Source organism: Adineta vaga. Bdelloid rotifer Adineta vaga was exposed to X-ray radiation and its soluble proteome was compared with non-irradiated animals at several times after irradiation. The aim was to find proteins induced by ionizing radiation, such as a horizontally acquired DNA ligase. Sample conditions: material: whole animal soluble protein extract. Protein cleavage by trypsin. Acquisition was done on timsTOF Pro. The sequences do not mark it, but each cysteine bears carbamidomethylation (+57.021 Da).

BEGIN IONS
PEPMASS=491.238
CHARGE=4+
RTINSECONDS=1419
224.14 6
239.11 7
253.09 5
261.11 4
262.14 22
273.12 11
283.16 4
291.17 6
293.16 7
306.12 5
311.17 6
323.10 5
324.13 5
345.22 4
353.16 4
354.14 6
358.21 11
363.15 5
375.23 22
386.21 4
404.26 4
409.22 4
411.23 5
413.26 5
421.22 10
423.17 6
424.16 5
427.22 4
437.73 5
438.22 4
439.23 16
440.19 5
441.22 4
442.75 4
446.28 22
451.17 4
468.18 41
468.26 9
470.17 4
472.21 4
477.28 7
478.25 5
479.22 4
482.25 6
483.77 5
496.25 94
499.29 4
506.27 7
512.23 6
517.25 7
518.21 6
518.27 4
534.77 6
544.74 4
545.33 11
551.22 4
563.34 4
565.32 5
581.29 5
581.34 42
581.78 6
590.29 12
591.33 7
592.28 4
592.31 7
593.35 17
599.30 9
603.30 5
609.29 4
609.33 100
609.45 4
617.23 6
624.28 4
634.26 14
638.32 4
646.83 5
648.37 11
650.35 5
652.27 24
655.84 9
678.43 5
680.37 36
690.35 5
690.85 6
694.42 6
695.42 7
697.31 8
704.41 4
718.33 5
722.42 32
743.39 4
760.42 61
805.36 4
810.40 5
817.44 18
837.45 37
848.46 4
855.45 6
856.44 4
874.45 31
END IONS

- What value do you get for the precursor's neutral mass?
  The m/z less the proton mass (1.00728), all multiplied by 4, is 1960.923 Da.

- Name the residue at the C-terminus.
  Arginine, R.

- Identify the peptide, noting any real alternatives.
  {"HTDNPSLEGHGHSFTIGR": "99%"}

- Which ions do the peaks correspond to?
  239.11 b2
324.13 int. EGH
345.22 y3
354.14 b3
409.22 y7++
427.22 int. PSLE
437.73 y8++
440.19 a4
446.28 y4
468.18 b4
534.77 y10++
544.74 b10++
590.29 y11-H2O++
593.35 y5
599.30 y11++
624.28 a6
634.26 b6-H2O
646.83 y12-H2O++
652.27 b6
655.84 y12++
680.37 y6
690.35 y13-H2O++
690.85 y13-NH3++
817.44 y7
856.44 y8-H2O
874.45 y8